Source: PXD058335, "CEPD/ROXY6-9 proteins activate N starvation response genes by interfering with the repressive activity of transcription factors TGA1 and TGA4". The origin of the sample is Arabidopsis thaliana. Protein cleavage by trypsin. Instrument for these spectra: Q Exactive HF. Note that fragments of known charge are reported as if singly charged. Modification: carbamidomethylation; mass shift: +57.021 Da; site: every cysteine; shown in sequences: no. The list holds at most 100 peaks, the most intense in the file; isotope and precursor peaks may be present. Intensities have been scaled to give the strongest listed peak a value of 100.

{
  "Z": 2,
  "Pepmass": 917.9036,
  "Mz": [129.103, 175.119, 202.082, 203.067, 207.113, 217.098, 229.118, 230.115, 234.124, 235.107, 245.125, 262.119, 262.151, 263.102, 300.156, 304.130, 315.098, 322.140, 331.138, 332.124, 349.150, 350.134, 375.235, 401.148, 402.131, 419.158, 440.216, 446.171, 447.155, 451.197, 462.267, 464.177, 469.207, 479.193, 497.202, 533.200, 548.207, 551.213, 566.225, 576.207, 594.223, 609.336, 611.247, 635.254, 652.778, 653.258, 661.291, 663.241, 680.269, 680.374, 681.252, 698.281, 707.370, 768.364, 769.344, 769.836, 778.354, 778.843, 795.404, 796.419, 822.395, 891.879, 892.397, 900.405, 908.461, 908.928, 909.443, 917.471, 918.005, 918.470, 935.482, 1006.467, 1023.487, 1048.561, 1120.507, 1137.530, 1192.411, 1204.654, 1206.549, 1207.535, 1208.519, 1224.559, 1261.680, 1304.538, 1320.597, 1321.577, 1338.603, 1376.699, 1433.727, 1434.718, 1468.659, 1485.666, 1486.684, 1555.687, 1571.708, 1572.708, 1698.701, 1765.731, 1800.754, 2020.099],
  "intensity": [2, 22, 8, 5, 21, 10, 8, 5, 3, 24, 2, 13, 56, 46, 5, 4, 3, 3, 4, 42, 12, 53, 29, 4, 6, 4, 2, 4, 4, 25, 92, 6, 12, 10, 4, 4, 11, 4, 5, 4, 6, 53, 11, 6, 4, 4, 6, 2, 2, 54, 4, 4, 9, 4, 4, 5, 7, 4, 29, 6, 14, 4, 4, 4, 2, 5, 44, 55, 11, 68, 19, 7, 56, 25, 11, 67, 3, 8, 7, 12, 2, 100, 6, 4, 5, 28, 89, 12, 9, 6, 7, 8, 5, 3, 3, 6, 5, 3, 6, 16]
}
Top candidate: FDSFNSNNNDAFSLSR (0.99)
Theoretical neutral mass: 1833.7918 Da; Explained intensity: 69%; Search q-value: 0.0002; Precursor neutral mass: 1833.793 Da; Residues the ladder does not order: F1-D2
Fragment annotation:
175.119	y1 +R
262.151	y2 +S
375.235	y3 +L
462.267	y4 +S
609.336	y5 +F
680.374	y6 +A
795.404	y7 +D
909.443	y8 +N
1023.487	y9 +N
1137.530	y10 +N
1224.559	y11 +S
1338.603	y12 +N
1485.666	y13 +F
1572.708	y14 +S
263.102	b2 +FD
350.134	b3 +S
497.202	b4 +F
611.247	b5 +N
698.281	b6 +S
245.125	y2-NH3
1006.467	y9-NH3
1120.507	y10-NH3
1206.549	y11-H2O
1207.535	y11-NH3
1320.597	y12-H2O
1321.577	y12-NH3
661.291	y12-NH3++
1468.659	y13-NH3
1555.687	y14-NH3
332.124	b3-H2O
479.193	b4-H2O
594.223	b5-NH3
680.269	b6-H2O
681.252	b6-NH3
235.107	a2
322.140	a3
469.207	a4
202.082	internal NS
203.067	internal DS
234.124	internal FN-CO
262.119	internal FN
331.138	internal SFN-H2O
349.150	internal SFN
464.177	internal DSFN